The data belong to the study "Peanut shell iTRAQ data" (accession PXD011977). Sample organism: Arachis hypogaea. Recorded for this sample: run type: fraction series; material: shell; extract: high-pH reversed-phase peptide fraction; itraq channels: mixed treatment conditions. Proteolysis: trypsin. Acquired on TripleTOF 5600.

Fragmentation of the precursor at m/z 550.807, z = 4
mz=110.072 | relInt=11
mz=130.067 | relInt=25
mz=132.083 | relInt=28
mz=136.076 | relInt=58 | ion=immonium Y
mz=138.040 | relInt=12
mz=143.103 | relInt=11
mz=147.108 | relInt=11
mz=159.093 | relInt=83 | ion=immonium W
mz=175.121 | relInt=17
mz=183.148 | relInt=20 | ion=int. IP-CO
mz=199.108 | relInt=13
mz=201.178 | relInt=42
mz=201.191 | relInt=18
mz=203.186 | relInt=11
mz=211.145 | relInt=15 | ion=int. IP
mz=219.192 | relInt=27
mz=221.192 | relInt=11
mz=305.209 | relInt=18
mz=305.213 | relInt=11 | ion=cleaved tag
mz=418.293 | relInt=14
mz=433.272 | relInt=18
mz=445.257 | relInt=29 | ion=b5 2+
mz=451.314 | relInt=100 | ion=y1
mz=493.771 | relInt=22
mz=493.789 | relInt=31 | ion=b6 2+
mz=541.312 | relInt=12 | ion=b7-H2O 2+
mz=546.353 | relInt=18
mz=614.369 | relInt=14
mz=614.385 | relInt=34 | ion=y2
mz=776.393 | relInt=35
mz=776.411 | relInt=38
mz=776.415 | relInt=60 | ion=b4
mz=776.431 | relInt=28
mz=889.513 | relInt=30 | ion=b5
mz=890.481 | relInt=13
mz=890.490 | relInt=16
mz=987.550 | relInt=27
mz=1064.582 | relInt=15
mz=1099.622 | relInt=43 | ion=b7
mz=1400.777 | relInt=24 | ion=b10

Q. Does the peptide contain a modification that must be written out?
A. Yes. Present: an iTRAQ 8-plex tag on the N-terminus and an iTRAQ 8-plex tag on K13.

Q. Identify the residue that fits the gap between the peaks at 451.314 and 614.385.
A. Here the gap is 163.071, a match for tyrosine (Y) with its residue mass of 163.063.

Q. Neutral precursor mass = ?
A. Applying (m/z − 1.00728) × 4 yields 2199.199 Da.

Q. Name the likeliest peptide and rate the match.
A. [iTRAQ8plex]-RAEDIPLVSDWYK[iTRAQ8plex]
Conf.: 99%

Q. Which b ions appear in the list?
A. b4, b5, b6, b7 and b10.

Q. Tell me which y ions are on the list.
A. y1 and y2.

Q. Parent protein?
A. MPN domain-containing protein (Ahy_A07g037399, A0A445CIN5), residues 441 to 453.

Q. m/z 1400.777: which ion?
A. m/z 1400.777 is due to b10, that is, the first 10 residues (RAEDIPLVSD), charge 1+.